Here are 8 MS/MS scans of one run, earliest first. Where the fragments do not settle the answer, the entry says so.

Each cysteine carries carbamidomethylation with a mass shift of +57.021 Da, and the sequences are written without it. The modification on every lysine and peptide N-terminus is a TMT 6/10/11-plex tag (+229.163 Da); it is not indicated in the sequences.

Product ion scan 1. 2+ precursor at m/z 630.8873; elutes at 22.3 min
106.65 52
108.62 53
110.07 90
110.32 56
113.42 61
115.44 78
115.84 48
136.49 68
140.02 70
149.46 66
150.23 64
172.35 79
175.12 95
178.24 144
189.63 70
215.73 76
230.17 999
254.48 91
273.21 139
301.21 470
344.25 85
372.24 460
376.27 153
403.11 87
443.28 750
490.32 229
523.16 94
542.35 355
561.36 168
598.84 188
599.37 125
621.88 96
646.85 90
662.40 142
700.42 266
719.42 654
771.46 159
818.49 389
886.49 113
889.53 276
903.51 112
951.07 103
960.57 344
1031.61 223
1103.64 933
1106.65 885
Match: QLQTAGGK [0.55]
Observed mass: 1259.760 Da
Interpreted peaks:
- intact tag, 230.17
- y1, 376.27
- y3, 490.32
- y4, 561.36
- b3, 599.37
- precursor-18(2+), 621.88
- y5, 662.40
- b4, 700.42
- b5, 771.46

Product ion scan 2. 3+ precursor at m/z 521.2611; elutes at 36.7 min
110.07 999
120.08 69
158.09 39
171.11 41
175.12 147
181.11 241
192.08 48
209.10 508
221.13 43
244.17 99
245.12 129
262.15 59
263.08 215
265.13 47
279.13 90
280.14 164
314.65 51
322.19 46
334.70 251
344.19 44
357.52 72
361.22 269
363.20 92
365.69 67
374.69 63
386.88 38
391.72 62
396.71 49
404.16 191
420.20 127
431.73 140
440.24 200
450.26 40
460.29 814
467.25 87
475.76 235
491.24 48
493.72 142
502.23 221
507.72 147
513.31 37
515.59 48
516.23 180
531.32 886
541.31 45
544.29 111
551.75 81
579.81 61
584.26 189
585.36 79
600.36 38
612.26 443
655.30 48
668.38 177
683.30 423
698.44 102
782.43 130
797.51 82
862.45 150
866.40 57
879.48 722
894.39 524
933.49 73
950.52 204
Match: no confident match
Observed mass: 1560.761 Da

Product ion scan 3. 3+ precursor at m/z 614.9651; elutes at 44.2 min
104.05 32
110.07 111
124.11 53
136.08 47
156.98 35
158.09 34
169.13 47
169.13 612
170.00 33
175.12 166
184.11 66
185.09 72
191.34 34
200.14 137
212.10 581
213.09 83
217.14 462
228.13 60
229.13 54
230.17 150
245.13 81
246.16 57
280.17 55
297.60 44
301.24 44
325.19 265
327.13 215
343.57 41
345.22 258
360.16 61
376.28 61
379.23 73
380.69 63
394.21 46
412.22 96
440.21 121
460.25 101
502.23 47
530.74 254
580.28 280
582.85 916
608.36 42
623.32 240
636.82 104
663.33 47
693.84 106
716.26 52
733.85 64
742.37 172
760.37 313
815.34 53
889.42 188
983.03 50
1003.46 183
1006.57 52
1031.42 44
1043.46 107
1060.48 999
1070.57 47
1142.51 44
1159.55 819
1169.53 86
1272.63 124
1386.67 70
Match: unknown
Observed mass: 1841.873 Da

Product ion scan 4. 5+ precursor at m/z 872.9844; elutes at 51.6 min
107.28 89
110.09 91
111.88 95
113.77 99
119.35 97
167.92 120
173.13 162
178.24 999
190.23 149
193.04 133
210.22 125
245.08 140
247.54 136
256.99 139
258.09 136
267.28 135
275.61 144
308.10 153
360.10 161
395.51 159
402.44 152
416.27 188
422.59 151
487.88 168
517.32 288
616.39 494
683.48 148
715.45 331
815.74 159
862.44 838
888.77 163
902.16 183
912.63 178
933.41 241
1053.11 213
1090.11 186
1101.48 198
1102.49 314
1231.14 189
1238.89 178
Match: unidentified
Observed mass: 4359.886 Da

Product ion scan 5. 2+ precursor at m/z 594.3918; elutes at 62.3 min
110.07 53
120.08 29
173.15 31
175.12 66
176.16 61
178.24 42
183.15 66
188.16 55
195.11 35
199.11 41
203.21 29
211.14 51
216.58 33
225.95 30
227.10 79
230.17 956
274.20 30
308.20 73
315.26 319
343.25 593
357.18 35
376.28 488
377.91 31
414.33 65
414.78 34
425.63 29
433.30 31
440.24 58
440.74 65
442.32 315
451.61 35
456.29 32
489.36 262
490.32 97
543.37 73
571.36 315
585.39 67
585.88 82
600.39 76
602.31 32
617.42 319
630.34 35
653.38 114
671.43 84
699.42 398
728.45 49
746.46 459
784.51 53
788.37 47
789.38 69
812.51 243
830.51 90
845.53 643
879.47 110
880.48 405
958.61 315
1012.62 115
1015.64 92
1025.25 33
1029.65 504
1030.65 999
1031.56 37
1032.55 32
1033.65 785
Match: not identified
Observed mass: 1186.769 Da

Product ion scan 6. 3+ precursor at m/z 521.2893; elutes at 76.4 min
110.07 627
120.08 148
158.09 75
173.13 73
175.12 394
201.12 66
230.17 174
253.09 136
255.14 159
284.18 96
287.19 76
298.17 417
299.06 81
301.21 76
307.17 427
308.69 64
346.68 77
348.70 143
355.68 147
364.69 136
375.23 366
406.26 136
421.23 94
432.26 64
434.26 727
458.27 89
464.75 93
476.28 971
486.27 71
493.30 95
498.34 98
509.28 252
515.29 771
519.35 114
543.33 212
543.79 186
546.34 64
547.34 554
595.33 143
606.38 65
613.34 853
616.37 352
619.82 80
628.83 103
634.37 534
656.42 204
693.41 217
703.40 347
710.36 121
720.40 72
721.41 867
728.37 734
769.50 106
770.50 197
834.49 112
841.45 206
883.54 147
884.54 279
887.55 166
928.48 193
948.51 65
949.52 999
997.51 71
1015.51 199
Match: no reliable match
Observed mass: 1560.846 Da

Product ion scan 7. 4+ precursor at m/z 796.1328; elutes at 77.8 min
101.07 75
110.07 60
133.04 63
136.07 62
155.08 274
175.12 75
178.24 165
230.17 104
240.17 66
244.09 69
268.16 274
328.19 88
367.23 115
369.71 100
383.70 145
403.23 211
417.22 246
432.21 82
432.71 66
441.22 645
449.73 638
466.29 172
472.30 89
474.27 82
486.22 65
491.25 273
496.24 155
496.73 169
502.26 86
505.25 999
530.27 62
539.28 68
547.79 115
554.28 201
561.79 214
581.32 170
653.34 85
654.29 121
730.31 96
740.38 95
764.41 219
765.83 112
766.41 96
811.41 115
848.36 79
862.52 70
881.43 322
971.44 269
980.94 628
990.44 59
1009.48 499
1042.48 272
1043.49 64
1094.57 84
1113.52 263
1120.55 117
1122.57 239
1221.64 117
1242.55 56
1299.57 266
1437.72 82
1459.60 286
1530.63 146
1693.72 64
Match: unknown
Observed mass: 3180.502 Da

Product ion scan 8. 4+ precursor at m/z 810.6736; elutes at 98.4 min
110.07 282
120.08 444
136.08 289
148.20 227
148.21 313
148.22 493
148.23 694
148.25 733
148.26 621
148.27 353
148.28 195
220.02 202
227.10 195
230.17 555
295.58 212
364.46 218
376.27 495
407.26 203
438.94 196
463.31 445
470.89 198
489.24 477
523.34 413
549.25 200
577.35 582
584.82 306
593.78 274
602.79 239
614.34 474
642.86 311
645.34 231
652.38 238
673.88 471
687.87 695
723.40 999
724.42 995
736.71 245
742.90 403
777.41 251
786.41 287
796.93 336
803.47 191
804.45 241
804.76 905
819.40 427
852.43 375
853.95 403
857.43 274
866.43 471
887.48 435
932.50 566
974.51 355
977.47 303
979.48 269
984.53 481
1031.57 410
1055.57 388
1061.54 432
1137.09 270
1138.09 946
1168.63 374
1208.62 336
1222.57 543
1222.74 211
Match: none found
Observed mass: 3238.665 Da
Several fragments fit a peptide of similar m/z: GEQTSSGTSSAFSSYFNSK (3+), giving y1 376.27, y2 463.31, y3 577.35, b4 645.34, y4 724.42, y5 887.48, y6 974.51, b8 977.47, y7 1061.54, y8 1208.62, b11 1222.57

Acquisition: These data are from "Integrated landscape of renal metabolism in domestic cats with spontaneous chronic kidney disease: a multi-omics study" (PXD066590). The sample comes from Felis catus. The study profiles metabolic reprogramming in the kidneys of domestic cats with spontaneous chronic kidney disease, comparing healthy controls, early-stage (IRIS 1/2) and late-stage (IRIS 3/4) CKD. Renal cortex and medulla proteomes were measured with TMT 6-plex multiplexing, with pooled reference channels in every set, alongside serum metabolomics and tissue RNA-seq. Proteins were proteolysed with trypsin. Acquired on Orbitrap Fusion Lumos.